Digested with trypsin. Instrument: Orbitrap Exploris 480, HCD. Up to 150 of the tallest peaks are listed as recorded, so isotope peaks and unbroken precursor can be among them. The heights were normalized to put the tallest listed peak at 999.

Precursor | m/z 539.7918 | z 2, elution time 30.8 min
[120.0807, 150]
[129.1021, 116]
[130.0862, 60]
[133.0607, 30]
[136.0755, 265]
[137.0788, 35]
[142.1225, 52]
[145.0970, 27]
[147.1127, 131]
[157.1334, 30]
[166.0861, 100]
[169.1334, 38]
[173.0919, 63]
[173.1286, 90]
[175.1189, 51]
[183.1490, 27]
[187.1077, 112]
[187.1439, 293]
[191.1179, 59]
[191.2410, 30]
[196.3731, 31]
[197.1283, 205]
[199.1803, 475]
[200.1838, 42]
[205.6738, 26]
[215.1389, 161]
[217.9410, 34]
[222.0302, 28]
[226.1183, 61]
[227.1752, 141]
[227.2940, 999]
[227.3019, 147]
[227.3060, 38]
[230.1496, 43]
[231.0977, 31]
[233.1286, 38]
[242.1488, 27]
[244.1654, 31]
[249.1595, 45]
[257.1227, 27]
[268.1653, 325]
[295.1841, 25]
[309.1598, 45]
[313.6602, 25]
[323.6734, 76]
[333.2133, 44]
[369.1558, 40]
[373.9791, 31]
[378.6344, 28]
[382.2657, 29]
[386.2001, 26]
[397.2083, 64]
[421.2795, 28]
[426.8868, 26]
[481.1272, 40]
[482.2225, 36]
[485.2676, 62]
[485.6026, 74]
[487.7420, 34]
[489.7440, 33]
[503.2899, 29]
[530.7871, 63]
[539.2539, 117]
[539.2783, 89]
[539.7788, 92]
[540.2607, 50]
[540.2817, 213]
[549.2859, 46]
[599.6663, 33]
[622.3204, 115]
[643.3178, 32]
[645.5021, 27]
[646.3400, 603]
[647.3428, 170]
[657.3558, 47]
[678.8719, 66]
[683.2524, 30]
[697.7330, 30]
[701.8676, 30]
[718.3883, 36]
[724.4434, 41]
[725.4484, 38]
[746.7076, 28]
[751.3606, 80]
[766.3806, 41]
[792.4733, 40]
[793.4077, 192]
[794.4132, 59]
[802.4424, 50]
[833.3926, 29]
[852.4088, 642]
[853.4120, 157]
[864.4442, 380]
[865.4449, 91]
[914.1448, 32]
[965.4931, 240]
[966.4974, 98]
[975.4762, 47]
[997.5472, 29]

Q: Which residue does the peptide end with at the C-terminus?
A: K = lysine.

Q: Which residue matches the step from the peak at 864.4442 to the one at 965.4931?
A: The residue matching the gap of 101.0489 is threonine (T), residue mass 101.0477.

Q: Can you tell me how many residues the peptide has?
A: Residues: 10.

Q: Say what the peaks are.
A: 147.1127 = y1 +K | 333.2133 = y3 +SV | 549.2859 = y5 +SE | 646.3400 = y6 +P | 323.6734 = y6^2 | 793.4077 = y7 +F | 397.2083 = y7^2 | 864.4442 = y8 +A | 965.4931 = y9 +T | 215.1389 = b2 +LT | 129.1021 = y1-H2O | 130.0862 = y1-NH3 | 197.1283 = b2-H2O | 268.1653 = b3-H2O | 187.1439 = a2 | 530.7871 = p-H2O^2 | 120.0807 = imm(F) | 647.3428 = y6+i | 794.4132 = y7+i | 865.4449 = y8+i | 966.4974 = y9+i

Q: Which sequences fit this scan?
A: LTAFPSESVK
Assignment confidence: 99%

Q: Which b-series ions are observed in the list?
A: b2.

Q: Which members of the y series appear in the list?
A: y1, y3, y5, y6, y7, y8 and y9.